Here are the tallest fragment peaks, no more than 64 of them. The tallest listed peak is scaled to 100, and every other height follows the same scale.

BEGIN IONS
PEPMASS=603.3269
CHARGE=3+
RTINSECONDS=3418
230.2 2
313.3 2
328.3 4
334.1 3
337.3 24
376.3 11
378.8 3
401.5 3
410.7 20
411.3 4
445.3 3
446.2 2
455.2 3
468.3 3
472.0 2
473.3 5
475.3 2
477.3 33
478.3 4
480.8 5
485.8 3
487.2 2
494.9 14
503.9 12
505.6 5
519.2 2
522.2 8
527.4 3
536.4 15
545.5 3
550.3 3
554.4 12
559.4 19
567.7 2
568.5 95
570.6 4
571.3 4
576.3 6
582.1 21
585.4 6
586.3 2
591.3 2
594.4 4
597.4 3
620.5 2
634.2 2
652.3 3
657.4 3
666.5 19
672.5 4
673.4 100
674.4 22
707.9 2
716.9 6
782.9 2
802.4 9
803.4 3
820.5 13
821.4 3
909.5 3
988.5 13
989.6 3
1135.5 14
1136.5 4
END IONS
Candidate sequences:
1. AEDK[TMT6plex]EWM[Oxidation]PVTK[TMT6plex] - 0.99
Mods: a TMT 6/10/11-plex tag on K4, oxidation on M7 and a TMT 6/10/11-plex tag on K11; Calculated mass: 1806.9592 Da; Mass error: -0.2 ppm; Intensity explained: 67%; Bonds covered: 6 of 10; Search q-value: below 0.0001; Species: Homo sapiens
Peak labels: 337.3 [b4++ or y4++]; 376.3 [y1]; 410.7 [y5++]; 477.3 [y2]; 478.3 [y2 13C]; 494.9 [b6++]; 503.9 [y6++]; 568.5 [y7++ or b7++]; 576.3 [y3]; 666.5 [b9++]; 673.4 [y4]; 674.4 [y4 13C]; 716.9 [b10++]; 802.4 [b5]; 820.5 [y5]; 821.4 [y5 13C]; 988.5 [b6]; 1135.5 [b7 or y7]

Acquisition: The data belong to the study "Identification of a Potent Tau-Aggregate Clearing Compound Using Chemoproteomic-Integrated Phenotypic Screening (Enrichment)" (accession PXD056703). The sample comes from Homo sapiens. Chemoproteomic target identification for a tau-aggregate clearing compound: SH-SY5Y cells were treated with photoaffinity/alkyne probe compounds with or without excess competitor compound, and probe-labelled proteins were enriched and quantified by TMT multiplexing. The study aims to find the protein targets (e.g. ER thioredoxin-domain proteins) that mediate tau aggregate clearance. Experimental condition: strain: SH-SY5Y; material: cell lysate; extract: streptavidin enrichment of probe-labelled proteins. Proteins were cut into peptides with trypsin. Fragment spectra were generated by CID and measured on Orbitrap Fusion Lumos. The fragment scans are low resolution (about ±0.5 m/z).